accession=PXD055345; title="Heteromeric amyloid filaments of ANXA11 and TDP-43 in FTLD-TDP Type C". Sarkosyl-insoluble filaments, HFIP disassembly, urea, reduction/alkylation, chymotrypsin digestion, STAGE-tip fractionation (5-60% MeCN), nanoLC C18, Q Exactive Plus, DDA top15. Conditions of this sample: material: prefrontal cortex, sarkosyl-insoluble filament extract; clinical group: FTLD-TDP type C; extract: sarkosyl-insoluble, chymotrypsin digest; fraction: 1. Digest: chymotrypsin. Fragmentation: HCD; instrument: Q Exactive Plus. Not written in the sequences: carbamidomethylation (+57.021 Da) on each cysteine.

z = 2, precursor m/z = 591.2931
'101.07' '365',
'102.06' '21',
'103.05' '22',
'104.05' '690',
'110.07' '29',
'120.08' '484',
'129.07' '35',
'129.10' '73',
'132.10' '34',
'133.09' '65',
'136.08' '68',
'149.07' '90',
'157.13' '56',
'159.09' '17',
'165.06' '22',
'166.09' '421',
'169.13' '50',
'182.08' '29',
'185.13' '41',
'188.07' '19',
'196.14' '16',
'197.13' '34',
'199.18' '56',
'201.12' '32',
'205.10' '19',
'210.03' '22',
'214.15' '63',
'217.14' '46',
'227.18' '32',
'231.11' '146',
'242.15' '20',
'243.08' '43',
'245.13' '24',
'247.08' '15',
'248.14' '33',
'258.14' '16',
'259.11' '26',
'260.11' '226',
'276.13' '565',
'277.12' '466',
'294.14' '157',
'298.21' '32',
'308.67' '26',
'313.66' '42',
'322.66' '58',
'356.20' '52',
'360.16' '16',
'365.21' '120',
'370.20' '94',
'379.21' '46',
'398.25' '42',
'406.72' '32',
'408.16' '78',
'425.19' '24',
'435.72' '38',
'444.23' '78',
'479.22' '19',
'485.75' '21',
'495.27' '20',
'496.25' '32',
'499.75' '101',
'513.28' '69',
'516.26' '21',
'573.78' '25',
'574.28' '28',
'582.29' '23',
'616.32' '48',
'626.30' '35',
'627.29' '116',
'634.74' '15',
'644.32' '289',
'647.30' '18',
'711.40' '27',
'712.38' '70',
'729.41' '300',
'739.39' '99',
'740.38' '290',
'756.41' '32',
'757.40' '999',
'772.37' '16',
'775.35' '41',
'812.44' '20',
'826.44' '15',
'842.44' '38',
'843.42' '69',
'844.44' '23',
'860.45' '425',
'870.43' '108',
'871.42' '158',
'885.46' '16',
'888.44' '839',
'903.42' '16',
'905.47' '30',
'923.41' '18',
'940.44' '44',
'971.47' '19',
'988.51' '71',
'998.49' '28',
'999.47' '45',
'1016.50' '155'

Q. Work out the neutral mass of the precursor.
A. Computed: 1180.572 Da. Method: (m/z − 1.00728) × 2.

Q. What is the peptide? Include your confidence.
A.
  QIRDMLMQF, probability 99%

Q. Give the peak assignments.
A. 166.09 -> y1 +F, 294.14 -> y2 +Q, 425.19 -> y3 +M, 940.44 -> y7, 242.15 -> b2 +QI, 398.25 -> b3 +R, 513.28 -> b4 +D, 644.32 -> b5 +M, 322.66 -> b5(2+), 757.40 -> b6 +L, 379.21 -> b6(2+), 888.44 -> b7 +M, 1016.50 -> b8 +Q, 276.13 -> y2-18, 277.12 -> y2-17, 408.16 -> y3-17, 923.41 -> y7-17, 495.27 -> b4-18, 496.25 -> b4-17, 248.14 -> b4-18(2+), 626.30 -> b5-18, 627.29 -> b5-17, 313.66 -> b5-18(2+), 739.39 -> b6-18, 740.38 -> b6-17, 370.20 -> b6-18(2+), 870.43 -> b7-18, 871.42 -> b7-17, 435.72 -> b7-18(2+), 998.49 -> b8-18, 999.47 -> b8-17, 499.75 -> b8-18(2+), 101.07 -> a1, 214.15 -> a2, 616.32 -> a5, 729.41 -> a6, 860.45 -> a7, 988.51 -> a8, 582.29 -> precursor-18(2+), 217.14 -> internal ML-28, 245.13 -> internal ML, 247.08 -> internal DM, 260.11 -> internal MQ, 360.16 -> internal DML, 516.26 -> internal IRDM, 104.05 -> immonium M, 120.08 -> immonium F

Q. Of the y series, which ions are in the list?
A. y1, y2, y3 and y7.

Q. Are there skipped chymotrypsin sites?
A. Count: 1. Location: after L6.

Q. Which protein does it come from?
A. Dynamin-1 (DNM1, Q05193), residues 155 to 163.

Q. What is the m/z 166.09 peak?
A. For m/z 166.09, the assignment is y1: the last residue (F), charge 1+.